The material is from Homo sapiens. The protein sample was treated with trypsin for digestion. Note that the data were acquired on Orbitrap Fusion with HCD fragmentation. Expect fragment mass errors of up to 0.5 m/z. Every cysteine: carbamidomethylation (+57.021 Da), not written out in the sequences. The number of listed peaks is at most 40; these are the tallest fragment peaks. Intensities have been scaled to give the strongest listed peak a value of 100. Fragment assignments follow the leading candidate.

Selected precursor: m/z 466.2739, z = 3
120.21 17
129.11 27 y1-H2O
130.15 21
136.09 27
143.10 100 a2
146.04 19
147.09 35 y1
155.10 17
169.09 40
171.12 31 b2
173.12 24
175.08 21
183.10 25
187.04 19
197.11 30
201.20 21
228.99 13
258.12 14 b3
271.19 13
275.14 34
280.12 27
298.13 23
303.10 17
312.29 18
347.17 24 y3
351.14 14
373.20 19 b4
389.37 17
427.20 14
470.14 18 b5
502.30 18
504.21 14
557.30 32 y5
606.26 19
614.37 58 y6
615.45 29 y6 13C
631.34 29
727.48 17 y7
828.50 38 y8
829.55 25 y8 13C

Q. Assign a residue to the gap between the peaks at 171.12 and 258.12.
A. The interval measures 87.00 and matches serine (S), residue mass 87.03.

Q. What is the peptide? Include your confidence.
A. GLSDPVTIGPITVK
Assignment confidence: 99%
Next best: n/a

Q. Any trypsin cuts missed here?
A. No missed cleavages.